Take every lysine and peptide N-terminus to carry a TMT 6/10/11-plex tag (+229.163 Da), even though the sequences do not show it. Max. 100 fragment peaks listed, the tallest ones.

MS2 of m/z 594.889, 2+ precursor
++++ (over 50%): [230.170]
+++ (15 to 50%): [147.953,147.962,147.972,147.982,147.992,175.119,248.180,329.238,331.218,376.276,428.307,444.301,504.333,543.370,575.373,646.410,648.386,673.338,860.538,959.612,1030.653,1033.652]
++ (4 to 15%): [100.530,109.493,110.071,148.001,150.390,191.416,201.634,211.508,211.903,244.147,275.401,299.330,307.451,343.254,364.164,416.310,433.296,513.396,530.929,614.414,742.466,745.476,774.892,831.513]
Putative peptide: TLVAAGAK
Estimated confidence: 0.99
Intensity explained: 37%
Cleavages seen: 7 of 7
Observed mass: 1187.763 Da
Residues the ladder does not order: none
Peaks accounted for: 230.170 [tag ion], 331.218 [b1], 376.276 [y1], 416.310 [a2], 444.301 [b2], 504.333 [y3], 543.370 [b3], 575.373 [y4], 614.414 [b4], 646.410 [y5], 742.466 [b6], 745.476 [y6]

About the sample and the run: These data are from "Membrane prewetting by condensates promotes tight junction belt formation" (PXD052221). The sample comes from Canis lupus familiaris. Recorded for this sample: strain: MDCK-II. Proteins were proteolysed with trypsin. Tandem mass spectra were obtained on Orbitrap Fusion Lumos.